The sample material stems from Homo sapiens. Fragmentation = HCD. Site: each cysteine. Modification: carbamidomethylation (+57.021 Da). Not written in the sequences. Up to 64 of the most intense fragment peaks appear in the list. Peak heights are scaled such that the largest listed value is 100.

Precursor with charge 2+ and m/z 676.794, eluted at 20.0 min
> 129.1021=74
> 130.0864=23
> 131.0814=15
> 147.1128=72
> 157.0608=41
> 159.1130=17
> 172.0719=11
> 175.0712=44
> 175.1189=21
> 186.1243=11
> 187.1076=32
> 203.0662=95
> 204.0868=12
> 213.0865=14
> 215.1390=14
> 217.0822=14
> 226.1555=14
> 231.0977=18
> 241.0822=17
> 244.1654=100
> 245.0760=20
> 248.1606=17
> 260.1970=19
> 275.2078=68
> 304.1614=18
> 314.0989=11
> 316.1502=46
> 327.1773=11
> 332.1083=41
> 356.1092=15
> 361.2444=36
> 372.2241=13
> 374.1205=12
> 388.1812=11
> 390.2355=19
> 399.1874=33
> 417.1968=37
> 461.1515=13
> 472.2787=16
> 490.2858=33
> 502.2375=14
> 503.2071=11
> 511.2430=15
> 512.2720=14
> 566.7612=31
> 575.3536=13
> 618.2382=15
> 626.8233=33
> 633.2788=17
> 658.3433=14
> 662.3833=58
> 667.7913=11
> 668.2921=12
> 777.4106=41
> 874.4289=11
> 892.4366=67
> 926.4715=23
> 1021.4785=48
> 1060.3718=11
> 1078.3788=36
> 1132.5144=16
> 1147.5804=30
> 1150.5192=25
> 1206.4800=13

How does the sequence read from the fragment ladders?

Converting the precursor at m/z 676.794 (2+) to neutral mass gives 1351.573 Da.

y ions in order from the C-terminus, measured from water plus a proton (19.018):
y1 147.1128: +128.0950 = K
y2 275.2078: +128.0950 = K
y3 390.2355: +115.0277 = D
y5 575.3536: +185.1181 = a gap consistent with G + K
y6 662.3833: +87.0297 = S
y7 777.4106: +115.0273 = D
y8 892.4366: +115.0260 = D
y9 1021.4785: +129.0419 = E
y10 1150.5192: +129.0407 = E
MH+ - last y ion: 202.06 = a gap consistent with A + M, or D + S

We read the b series from the N-terminus, starting from a proton (1.007):
b2 203.0662: +202.0589 = a gap consistent with A + M, or D + S
b3 332.1083: +129.0421 = E
b4 461.1515: +129.0432 = E
b ion 1078.3788: +617.2273 = a gap (residues unknown)
b ion 1206.4800: +128.1012 = K
Interval from the last b ion to the full peptide (MH+ less H2O): 128.09 = K

What the steps support is [202.0589]EEDDS[185.1181]DKK; they leave the rest open.

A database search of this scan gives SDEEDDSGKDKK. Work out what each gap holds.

202.0589 Da is SD, whose residues add up to 202.059.
185.1181 Da is GK, whose residues add up to 185.116.
The whole peptide comes to 1351.574 Da, against 1351.573 measured.

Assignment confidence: 99%
Fragment ions: 147.11 y1, 275.21 y2, 390.24 y3, 575.35 y5, 662.38 y6, 777.41 y7, 892.44 y8, 1021.48 y9, 511.24 y9 2+, 1150.52 y10, 633.28 y11 2+, 203.07 b2, 332.11 b3, 461.15 b4, 1078.38 b10, 1206.48 b11, 129.10 y1-H2O, 130.09 y1-NH3, 372.22 y3-H2O, 874.43 y8-H2O, 502.24 y9-H2O 2+, 1132.51 y10-H2O, 566.76 y10-H2O 2+, 314.10 b3-H2O, 1060.37 b10-H2O, 175.07 a2, 667.79 parent-H2O 2+, 186.12 internal-GK, 217.08 internal-DE-CO, 245.08 internal-DE, 356.11 internal-DEE-H2O, 374.12 internal-DEE, 388.18 internal-DSGK, 668.29 parent-H2O 2+ M+1